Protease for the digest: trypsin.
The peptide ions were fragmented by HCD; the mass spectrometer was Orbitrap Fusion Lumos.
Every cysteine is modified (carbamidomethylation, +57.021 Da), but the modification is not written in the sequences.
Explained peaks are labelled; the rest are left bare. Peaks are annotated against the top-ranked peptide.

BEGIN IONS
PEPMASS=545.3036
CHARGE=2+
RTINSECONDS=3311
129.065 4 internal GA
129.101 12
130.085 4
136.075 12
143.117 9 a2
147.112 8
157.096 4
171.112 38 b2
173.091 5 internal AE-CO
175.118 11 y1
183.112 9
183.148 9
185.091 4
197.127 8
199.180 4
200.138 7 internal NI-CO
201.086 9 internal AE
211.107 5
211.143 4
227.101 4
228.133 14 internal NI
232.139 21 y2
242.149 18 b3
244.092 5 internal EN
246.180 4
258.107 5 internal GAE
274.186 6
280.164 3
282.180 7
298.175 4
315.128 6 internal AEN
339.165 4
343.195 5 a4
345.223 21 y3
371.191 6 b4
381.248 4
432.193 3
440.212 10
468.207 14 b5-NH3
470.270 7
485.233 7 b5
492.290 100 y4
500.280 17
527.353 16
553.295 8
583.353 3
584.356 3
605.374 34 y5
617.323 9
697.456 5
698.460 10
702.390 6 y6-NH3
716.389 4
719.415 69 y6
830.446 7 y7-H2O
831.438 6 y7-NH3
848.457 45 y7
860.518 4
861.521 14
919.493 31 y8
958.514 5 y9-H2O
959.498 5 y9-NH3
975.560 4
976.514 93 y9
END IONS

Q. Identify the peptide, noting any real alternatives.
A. LGAENIFLGR
Certainty: secure, 99%

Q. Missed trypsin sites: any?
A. It has none.